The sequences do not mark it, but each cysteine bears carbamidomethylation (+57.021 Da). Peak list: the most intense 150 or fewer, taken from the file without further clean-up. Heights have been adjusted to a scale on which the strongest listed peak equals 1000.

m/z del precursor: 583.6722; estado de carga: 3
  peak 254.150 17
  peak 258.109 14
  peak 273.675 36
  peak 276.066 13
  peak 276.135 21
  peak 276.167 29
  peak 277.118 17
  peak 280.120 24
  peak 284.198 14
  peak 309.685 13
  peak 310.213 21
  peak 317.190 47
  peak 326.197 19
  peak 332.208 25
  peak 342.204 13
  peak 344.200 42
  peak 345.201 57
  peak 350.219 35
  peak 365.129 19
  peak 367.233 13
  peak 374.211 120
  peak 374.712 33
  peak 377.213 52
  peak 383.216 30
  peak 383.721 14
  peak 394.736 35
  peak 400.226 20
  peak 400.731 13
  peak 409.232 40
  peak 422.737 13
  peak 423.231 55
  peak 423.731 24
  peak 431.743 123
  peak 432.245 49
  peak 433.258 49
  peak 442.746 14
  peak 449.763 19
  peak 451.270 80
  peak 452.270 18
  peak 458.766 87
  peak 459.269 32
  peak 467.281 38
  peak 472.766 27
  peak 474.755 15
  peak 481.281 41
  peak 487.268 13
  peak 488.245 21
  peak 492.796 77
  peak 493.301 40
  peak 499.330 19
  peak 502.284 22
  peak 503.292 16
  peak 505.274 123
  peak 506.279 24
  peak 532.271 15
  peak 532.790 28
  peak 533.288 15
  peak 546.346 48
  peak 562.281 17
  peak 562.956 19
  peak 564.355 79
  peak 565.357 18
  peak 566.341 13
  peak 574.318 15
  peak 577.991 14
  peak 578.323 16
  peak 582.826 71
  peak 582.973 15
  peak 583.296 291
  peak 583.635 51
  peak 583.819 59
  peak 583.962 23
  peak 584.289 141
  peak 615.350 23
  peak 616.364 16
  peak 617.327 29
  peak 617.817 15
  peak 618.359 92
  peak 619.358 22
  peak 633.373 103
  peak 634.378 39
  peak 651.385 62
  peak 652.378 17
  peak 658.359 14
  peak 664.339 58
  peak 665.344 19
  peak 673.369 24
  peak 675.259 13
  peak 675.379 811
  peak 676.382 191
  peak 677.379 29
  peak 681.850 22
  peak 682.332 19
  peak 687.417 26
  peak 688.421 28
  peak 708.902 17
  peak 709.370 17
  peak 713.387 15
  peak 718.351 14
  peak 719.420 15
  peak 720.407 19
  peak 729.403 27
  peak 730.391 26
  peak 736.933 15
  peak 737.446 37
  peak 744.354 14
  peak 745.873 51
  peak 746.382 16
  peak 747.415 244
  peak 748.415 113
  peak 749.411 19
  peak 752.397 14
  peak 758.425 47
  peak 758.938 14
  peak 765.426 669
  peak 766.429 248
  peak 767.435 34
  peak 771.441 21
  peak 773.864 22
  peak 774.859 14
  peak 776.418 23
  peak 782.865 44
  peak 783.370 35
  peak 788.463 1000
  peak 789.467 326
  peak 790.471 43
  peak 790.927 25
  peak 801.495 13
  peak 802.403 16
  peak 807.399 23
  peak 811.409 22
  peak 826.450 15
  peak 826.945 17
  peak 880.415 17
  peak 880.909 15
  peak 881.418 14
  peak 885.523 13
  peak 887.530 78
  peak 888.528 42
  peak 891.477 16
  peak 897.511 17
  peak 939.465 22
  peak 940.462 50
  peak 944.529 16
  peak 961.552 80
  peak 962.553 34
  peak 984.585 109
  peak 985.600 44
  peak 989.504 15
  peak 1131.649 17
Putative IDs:
1. HVLTLSNPVLGIQTTR: secure
Modified residues: none | Formula: C77H133N23O23 | Calculated mass: 1747.9945 Da | Precursor mass error: +0.2 ppm | Matched intensity: 70% | Cleavages seen: 12 of 15 | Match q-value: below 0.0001 | Organism: Myxococcus xanthus | Observed mass: 1747.995 Da
Peak annotations:
b5-H2O++	273.675
y2	276.167
internal LGI	284.198
y5++	309.685
internal PVL	310.213
b6-H2O++	317.190
b6++	326.197
b3-H2O	332.208
b3	350.219
internal PVLG	367.233
b7-H2O++	374.211
b7-H2O++ M+1	374.712
y3	377.213
b7++	383.216
b7++ M+1	383.721
y7++	394.736
b8-H2O++	422.737
b8-NH3++	423.231
b8-NH3++ M+1	423.731
b8++	431.743
b8++ M+1	432.245
b4-H2O	433.258
b4	451.270
b4 M+1	452.270
b9-NH3++	472.766
b9++	481.281
y4-H2O	487.268
y4-NH3	488.245
y9++	492.796
y9++ M+1	493.301
y4	505.274
y4 M+1	506.279
b5-H2O	546.346
b5	564.355
b5 M+1	565.357
precursor-NH3+++	577.991
precursor-NH3+++ M+1	578.323
y5	618.359
y5 M+1	619.358
b6-H2O	633.373
b6-H2O M+1	634.378
b6	651.385
y6-NH3	658.359
y6	675.379
y6 M+1	676.382
y6 M+2	677.379
b7-H2O	747.415
b7-H2O M+1	748.415
b7-H2O M+2	749.411
b7	765.426
b7 M+1	766.429
b7 M+2	767.435
y7-NH3	771.441
y7	788.463
y7 M+1	789.467
y7 M+2	790.471
y8	887.530
y8 M+1	888.528
b9-NH3	944.529
b9	961.552
b9 M+1	962.553
y9	984.585
b11	1131.649

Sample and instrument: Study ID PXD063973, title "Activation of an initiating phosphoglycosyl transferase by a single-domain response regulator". Sample species: Myxococcus xanthus DK 1622. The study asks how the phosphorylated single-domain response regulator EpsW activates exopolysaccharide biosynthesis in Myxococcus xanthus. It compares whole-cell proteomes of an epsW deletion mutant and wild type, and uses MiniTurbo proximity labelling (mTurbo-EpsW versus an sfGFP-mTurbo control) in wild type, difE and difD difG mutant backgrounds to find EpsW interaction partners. Enzymatic digestion was performed using trypsin. Fragmentation: HCD; instrument: Orbitrap Exploris 480.